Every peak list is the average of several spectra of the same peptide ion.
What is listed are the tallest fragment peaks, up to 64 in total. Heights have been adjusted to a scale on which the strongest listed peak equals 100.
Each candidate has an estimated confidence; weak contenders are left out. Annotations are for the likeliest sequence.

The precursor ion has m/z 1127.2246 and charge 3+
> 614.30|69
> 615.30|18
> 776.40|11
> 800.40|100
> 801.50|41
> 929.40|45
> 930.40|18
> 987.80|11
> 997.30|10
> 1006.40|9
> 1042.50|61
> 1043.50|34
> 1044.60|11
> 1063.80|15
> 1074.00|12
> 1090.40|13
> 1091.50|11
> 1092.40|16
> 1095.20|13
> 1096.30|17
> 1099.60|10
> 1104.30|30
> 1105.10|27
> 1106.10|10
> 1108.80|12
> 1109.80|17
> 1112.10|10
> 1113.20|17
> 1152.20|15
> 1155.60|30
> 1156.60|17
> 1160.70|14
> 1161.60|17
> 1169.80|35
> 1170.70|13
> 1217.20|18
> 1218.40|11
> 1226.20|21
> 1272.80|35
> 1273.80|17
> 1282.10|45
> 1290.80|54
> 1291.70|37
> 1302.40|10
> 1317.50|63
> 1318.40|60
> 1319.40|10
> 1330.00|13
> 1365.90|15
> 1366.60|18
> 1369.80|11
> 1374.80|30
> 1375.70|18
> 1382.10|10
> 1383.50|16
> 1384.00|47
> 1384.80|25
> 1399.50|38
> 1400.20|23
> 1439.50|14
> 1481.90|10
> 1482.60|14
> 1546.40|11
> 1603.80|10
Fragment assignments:
- 614.30: y(5)
- 800.40: y(6) +W
- 929.40: y(7) +E
- 1042.50: y(8) +L
- 1155.60: y(9) +I
- 1369.80: y(11) +DV
- 1152.20: y(19)^2
- 1272.80: y(22)^2 +GLA
- 1439.50: y(25)^2 +GYL
- 1482.60: y(26)^2 +S
- 1063.80: b(20)^2
- 1113.20: b(21)^2 +V
- 1169.80: b(22)^2 +I
- 1226.20: b(23)^2 +L
- 1290.80: b(24)^2 +E
- 1384.00: b(25)^2 +W
- 1481.90: b(27)^2 +PV
- 1546.40: b(28)^2 +E
- 1160.70: b(22)-H2O^2
- 1217.20: b(23)-H2O^2
- 1374.80: b(25)-H2O^2
- 1006.40: b(10) or b(19)^2
- 615.30: y(5) 13C
- 801.50: y(6) 13C
- 930.40: y(7) 13C
- 1043.50: y(8) 13C
- 1156.60: y(9) 13C
Assignment: ITSNSGYLGLAFHLYSGDNDVILEWPVENR - fairly high, 90%
Modified residues: none
Elemental formula: C153H227N39O48
Matched intensity: 53%
Cleavages seen: 13 of 29
Taxon: Rattus norvegicus
Order not shown by the fragments: I1-N4, G6-L8, G9-A11, F12-N19, P26-V27, N29-R30

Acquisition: Source organism: Rattus norvegicus. Fragmented by CID. The fragment scans are low resolution (about ±0.5 m/z).